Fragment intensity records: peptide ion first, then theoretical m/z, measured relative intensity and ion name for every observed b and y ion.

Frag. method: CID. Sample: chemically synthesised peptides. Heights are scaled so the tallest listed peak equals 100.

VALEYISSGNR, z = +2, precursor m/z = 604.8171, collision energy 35
(171.113,1) "b2";(175.119,1) "y1";(284.197,6) "b3";(289.162,3) "y2";(317.169,1) "y6^2";
(346.183,17) "y3";(398.701,1) "y7^2";(413.239,16) "b4";(433.215,31) "y4";(463.222,3) "y8^2";
(520.247,100) "y5";(555.283,2) "y10^2";(576.303,25) "b5";(633.331,41) "y6";(689.387,43) "b6";
(776.419,12) "b7";(796.395,52) "y7";(863.451,6) "b8";(920.472,3) "b9";(925.437,25) "y8";
(1034.515,3) "b10";(1038.521,14) "y9";(1109.559,2) "y10"

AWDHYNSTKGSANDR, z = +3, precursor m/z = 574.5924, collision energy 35
(175.119,6) "y1";(238.117,1) "y4^2";(255.608,1) "b4^2";(258.124,11) "b2";(290.146,1) "y2";
(310.143,2) "y6^2";(337.140,1) "b5^2";(373.151,5) "b3";(374.191,6) "y7^2";(404.189,3) "y3";
(468.231,8) "y9^2";(475.226,9) "y4";(488.201,4) "b8^2";(510.210,13) "b4";(525.252,15) "y10^2";
(552.249,10) "b9^2";(606.784,21) "y11^2";(619.279,61) "y6";(624.276,3) "b11^2";(659.794,1) "b12^2";
(673.273,5) "b5";(675.313,40) "y12^2";(716.816,4) "b13^2";(732.827,100) "y13^2";(747.374,11) "y7";
(774.329,28) "b14^2";(787.316,12) "b6";(825.866,3) "y14^2";(848.422,3) "y8";(874.348,4) "b7";
(935.454,1) "y9";(975.396,10) "b8";(1049.497,2) "y10";(1103.490,2) "b9";(1212.560,1) "y11";
(1318.581,1) "b12"

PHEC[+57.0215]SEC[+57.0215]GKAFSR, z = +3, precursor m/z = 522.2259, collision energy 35
(175.119,1) "y1";(182.584,1) "b3^2";(235.119,31) "b2";(262.151,2) "y2";(262.600,2) "b4^2";
(304.679,1) "y5^2";(306.116,1) "b5^2";(333.190,1) "y6^2";(364.162,4) "b3";(409.219,8) "y3";
(413.205,24) "y7^2";(450.652,1) "b7^2";(477.727,7) "y8^2";(479.163,1) "b8^2";(480.257,21) "y4";
(521.243,1) "y9^2";(543.211,2) "b9^2";(578.729,1) "b10^2";(601.258,24) "y10^2";(608.352,3) "y5";
(611.224,2) "b5";(652.263,1) "b11^2";(665.779,100) "y11^2";(695.779,1) "b12^2";(734.309,19) "y12^2";
(740.267,8) "b6";(825.404,4) "y7";(900.297,2) "b7";(954.446,1) "y8";(957.319,2) "b8";
(1041.478,1) "y9";(1085.414,1) "b9";(1156.451,1) "b10";(1201.509,1) "y10"

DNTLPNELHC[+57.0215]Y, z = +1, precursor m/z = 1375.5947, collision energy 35
(444.209,1) "b4";(479.171,14) "y3";(541.262,1) "b5";(592.255,8) "y4";(655.305,1) "b6";
(721.297,4) "y5";(784.347,1) "b7";(835.340,3) "y6";(897.431,3) "b8";(932.393,100) "y7";
(1034.490,31) "b9";(1045.477,11) "y8";(1146.525,9) "y9";(1194.521,33) "b10";(1260.568,41) "y10"

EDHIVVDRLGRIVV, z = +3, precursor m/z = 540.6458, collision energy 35
(217.155,1) "y2";(245.077,1) "b2";(248.114,1) "b4^2";(272.184,1) "y5^2";(328.726,1) "y6^2";
(330.239,1) "y3";(347.182,1) "b6^2";(382.136,5) "b3";(404.695,1) "b7^2";(406.777,32) "y7^2";
(464.290,9) "y8^2";(482.746,5) "b8^2";(486.340,2) "y4";(495.220,11) "b4";(513.825,19) "y9^2";
(543.361,1) "y5";(563.359,100) "y10^2";(594.288,1) "b5";(619.901,34) "y11^2";(645.849,1) "b11^2";
(656.445,3) "y6";(688.430,11) "y12^2";(693.357,2) "b6";(702.391,1) "b12^2";(745.944,1) "y13^2";
(751.926,2) "b13^2";(808.384,2) "b7";(812.547,1) "y7";(927.573,1) "y8";(964.485,1) "b8";
(1125.710,1) "y10";(1134.590,1) "b10"

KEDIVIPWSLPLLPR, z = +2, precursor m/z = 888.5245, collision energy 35
(258.145,1) "b2";(272.172,1) "y2";(373.172,2) "b3";(385.256,1) "y3";(398.234,1) "b7^2";
(398.258,1) "y7^2";(486.256,3) "b4";(491.274,1) "b8^2";(491.298,1) "y8^2";(498.340,1) "y4";
(539.824,1) "y9^2";(585.324,7) "b5";(591.332,1) "b10^2";(595.393,10) "y5";(596.366,3) "y10^2";
(696.400,1) "b12^2";(698.408,39) "b6";(702.442,1) "y12^2";(708.477,3) "y6";(752.942,2) "b13^2";
(795.461,5) "b7";(795.509,5) "y7";(801.469,1) "b14^2";(824.477,2) "y14^2";(981.540,5) "b8";
(981.588,5) "y8";(1068.572,2) "b9";(1078.641,100) "y9";(1181.656,7) "b10";(1191.725,19) "y10";
(1278.709,1) "b11";(1290.793,8) "y11";(1391.793,1) "b12";(1403.877,2) "y12";(1504.877,4) "b13";
(1518.904,2) "y13";(1601.930,1) "b14";(1647.947,1) "y14"